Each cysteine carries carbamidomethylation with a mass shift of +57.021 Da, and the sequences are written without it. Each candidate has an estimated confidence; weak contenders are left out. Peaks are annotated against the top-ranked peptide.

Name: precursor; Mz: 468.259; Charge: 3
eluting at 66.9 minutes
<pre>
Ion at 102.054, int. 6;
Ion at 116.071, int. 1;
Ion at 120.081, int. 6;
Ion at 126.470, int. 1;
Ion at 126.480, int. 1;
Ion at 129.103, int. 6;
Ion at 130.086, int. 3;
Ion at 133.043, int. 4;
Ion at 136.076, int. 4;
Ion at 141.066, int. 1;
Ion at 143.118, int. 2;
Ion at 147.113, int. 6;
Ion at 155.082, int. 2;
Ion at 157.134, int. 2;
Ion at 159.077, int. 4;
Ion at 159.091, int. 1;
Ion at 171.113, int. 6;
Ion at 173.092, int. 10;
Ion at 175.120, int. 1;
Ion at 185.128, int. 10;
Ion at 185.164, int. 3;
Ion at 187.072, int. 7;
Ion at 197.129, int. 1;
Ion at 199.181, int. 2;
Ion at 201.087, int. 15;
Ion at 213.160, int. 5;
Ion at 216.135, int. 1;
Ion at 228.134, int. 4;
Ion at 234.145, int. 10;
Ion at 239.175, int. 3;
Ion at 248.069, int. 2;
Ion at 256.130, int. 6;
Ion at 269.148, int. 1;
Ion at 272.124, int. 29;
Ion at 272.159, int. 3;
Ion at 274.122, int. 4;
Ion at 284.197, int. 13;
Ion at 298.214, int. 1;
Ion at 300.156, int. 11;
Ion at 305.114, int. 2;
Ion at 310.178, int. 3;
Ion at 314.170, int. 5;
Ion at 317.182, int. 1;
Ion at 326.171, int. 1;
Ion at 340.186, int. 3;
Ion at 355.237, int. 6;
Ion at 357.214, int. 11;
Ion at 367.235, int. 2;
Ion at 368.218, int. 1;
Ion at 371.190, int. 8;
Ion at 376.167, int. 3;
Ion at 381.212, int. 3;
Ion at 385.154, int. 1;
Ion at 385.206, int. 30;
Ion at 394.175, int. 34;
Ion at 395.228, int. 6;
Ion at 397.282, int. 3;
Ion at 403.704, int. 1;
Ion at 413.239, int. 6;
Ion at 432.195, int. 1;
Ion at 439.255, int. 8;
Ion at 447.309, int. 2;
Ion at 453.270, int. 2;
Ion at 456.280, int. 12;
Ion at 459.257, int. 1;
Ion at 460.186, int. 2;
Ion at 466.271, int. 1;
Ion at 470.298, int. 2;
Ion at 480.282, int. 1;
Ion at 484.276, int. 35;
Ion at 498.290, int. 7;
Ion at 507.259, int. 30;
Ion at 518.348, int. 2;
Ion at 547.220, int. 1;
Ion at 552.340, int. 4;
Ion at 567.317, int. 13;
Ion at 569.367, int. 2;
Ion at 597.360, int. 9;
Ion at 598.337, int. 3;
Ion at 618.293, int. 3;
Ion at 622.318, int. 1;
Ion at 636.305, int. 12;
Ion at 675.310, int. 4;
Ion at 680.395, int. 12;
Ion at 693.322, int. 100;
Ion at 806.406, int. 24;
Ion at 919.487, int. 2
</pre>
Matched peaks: 147.113 y1; 234.145 y2; 394.175 y3; 507.259 y4; 636.305 y5; 693.322 y6; 806.406 y7; 403.704 y7++; 919.487 y8; 201.087 b2; 272.124 b3; 385.206 b4; 484.276 b5; 597.360 b6; 129.103 y1-H2O; 130.086 y1-NH3; 216.135 y2-H2O; 376.167 y3-H2O; 618.293 y5-H2O; 675.310 y6-H2O; 173.092 a2; 357.214 a4; 456.280 a5; 569.367 a6; 143.118 internal-IG-CO; 157.134 internal-AL-CO; 159.077 internal-GE-CO; 171.113 internal-IG; 185.128 internal-AL; 185.164 internal-LV-CO; 187.072 internal-GE; 213.160 internal-LV; 248.069 internal-CS; 274.122 internal-IC; 284.197 internal-ALV; 300.156 internal-IGE; 314.170 internal-EAL; 397.282 internal-ALVI; 413.239 internal-EALV; 460.186 internal-GEIC; 102.054 immonium E; 133.043 immonium C(cam)
Candidates, best first:
* AEALVIIGEICSK [99%]
Modifications: only the fixed ones
Explained intensity: 78%
Taxon: Sordaria macrospora
Observed mass: 1401.755 Da

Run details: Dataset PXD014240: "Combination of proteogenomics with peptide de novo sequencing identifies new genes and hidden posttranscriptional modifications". The sample was obtained from Sordaria macrospora. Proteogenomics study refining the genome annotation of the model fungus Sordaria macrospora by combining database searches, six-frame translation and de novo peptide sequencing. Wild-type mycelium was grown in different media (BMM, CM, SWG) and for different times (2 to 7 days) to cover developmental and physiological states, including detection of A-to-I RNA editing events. The sample: strain: R19027 (wild type); genotype: wild type; genome: PRJNA391581; material: mycelium; time: 7 days; medium: BMM liquid medium; method: trypsin digestion, pH 8. Digestion protease: trypsin.